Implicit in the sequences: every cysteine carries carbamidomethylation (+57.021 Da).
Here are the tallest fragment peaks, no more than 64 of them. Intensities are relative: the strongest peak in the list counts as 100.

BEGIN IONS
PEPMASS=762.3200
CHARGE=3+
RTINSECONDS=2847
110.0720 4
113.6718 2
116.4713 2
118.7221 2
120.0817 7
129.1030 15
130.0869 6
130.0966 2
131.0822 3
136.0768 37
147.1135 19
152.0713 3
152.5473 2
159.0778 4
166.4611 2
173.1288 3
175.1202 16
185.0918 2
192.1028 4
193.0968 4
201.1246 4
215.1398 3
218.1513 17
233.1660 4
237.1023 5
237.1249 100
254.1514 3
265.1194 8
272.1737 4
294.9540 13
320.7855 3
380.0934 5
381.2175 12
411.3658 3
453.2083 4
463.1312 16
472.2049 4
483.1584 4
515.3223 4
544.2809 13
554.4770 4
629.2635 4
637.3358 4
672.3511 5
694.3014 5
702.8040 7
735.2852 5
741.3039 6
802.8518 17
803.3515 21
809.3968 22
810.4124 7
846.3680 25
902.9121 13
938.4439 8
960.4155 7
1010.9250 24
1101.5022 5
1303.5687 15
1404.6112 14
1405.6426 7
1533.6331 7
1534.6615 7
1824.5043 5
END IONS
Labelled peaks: {"147.11": "y1 +K", "218.15": "y2 +A", "381.22": "y3 +Y", "544.28": "y4 +Y", "809.40": "y6 +HQ", "938.44": "y7 +E", "1101.50": "y8 +Y", "1303.57": "y10 +SD", "1404.61": "y11 +T", "702.80": "y11^2", "802.85": "y13^2 +AE", "846.37": "y14^2 +S", "902.91": "y15^2 +L", "960.42": "y16^2 +D", "129.10": "y1-18", "130.09": "y1-17", "201.12": "y2-17", "694.30": "y11-17^2", "463.13": "b3-18", "131.08": "internal SA-28", "159.08": "internal SA", "110.07": "imm. H", "136.08": "imm. Y", "803.35": "y13^2 isotope"}
Top hit: (+42.01)-YCDLSAETSDYEHQYYAK
Probability: 0.99
Modifications: acetylation on the N-terminus
Mass error: +5.0 ppm
Share of listed intensity explained: 51%
Bonds covered: 13 of 17
From protein: Interleukin-20 receptor subunit alpha (IL20RA, Q9UHF4)
Protein positions: 94-111
Protein's organism: Homo sapiens
Neutral mass: 2283.938 Da
Residues the ladder does not order: Y1-C2, A6-E7, S9-D10, H13-Q14

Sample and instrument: The sample comes from Homo sapiens. Fragmentation | HCD.